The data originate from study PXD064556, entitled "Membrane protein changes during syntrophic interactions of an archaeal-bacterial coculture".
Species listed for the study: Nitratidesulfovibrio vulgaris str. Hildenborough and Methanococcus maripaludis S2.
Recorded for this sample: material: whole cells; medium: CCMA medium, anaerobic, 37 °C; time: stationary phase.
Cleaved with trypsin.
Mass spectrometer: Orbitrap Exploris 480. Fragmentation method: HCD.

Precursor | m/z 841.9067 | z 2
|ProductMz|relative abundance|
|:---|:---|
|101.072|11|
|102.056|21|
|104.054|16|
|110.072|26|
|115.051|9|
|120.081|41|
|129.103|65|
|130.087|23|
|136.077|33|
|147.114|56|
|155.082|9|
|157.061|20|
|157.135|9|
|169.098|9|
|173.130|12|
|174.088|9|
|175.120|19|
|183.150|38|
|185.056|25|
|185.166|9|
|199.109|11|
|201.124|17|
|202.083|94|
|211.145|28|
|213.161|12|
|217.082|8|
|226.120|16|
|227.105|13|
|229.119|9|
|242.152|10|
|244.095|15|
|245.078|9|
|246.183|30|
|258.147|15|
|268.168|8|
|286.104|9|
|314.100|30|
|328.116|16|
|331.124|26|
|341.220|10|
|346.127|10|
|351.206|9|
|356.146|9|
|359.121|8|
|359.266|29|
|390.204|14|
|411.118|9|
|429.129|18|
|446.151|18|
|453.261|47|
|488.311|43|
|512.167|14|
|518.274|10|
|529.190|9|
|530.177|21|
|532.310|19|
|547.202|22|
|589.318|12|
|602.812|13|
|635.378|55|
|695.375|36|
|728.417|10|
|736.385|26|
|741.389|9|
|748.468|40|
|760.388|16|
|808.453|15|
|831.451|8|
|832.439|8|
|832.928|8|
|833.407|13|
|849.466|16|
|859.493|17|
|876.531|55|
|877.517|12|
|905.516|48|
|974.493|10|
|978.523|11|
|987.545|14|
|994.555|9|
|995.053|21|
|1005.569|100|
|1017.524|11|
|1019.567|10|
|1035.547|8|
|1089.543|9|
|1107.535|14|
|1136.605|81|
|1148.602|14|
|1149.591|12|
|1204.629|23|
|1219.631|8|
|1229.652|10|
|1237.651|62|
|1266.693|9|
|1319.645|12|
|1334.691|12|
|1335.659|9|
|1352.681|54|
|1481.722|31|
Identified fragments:
147.114 y1 +K
246.183 y2 +V
359.266 y3 +L
488.311 y4 +E
635.378 y5 +F
748.468 y6 +L
876.531 y7 +Q
1005.569 y8 +E
1136.605 y9 +M
1237.651 y10 +T
1352.681 y11 +D
1481.722 y12 +E
202.083 b2 +SN
331.124 b3 +E
446.151 b4 +D
547.202 b5 +T
129.103 y1-H2O
130.087 y1-NH3
859.493 y7-NH3
987.545 y8-H2O
1219.631 y10-H2O
1335.659 y11-NH3
185.056 b2-NH3
314.100 b3-NH3
429.129 b4-NH3
529.190 b5-H2O
530.177 b5-NH3
174.088 a2
185.166 internal LV-CO
213.161 internal LV
217.082 internal DT
242.152 internal QL
244.095 internal NE
245.078 internal ED
328.116 internal EDT-H2O
346.127 internal EDT
359.121 internal NED
390.204 internal LFE
101.072 imm(Q)
102.056 imm(E)
104.054 imm(M)
120.081 imm(F)
Best hit: SNEDTMEQLFELVK (confidence 99%)
Formula: C72H115N17O27S | Theoretical neutral mass: 1681.7869 Da | Precursor error: +7.1 ppm | Matched intensity: 58% | Backbone bonds with an ion: 12 of 13 | Precursor neutral mass: 1681.799 Da | Stretches of unproven order: S1-N2